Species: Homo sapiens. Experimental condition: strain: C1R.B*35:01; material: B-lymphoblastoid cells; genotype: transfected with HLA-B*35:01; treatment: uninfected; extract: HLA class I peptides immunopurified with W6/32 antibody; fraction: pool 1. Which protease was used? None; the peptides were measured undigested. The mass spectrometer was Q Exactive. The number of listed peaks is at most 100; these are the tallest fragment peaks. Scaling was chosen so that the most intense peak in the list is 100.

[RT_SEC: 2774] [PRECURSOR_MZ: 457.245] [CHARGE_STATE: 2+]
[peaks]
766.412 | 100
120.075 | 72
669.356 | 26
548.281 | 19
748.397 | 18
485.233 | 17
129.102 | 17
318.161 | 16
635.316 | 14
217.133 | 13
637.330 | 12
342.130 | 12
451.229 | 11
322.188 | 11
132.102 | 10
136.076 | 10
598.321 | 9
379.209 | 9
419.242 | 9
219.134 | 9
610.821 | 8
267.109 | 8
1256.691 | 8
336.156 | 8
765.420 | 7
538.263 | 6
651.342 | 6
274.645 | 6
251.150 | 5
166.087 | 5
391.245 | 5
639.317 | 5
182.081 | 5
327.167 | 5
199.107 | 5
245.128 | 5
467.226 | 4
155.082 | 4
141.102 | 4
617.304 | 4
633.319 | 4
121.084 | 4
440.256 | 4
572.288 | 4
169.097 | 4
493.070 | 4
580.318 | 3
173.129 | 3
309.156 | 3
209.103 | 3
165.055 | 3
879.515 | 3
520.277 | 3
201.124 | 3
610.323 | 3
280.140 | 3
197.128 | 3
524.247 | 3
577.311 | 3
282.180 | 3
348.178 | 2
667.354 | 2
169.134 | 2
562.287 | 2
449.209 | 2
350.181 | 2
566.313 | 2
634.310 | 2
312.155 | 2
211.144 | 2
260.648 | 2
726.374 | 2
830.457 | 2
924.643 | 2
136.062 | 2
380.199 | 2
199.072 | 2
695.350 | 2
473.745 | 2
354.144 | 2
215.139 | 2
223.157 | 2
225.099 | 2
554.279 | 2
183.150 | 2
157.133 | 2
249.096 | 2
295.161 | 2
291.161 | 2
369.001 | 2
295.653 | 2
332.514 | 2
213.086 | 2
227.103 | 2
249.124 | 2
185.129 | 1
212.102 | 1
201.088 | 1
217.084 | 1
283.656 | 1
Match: FPALHESL
Match probability: 99%
PTMs: none; Chemical formula: C43H64N10O12; Theoretical neutral mass: 912.4705 Da; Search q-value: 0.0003; Source protein: WD repeat- and FYVE domain-containing protein 4 (WDFY4, Q6ZS81); Protein positions: 2358-2365; Measured neutral mass: 912.475 Da; Stretches of unproven order: none
Fragment assignments:
- 766.412: y7
- 669.356: y6
- 548.281: internal PALHE
- 748.397: y7-H2O
- 485.233: y4
- 635.316: internal PALHES
- 217.133: a2
- 451.229: internal ALHE
- 322.188: internal ALH
- 132.102: y1
- 598.321: y5
- 419.242: internal PALH
- 219.134: y2
- 651.342: y6-H2O
- 245.128: b2
- 467.226: y4-H2O
- 580.318: y5-H2O
- 201.124: y2-H2O
- 282.180: internal PAL
- 348.178: y3
- 667.354: a6
- 566.313: b5
- 695.350: b6
- 354.144: internal HES
- 283.656: b5++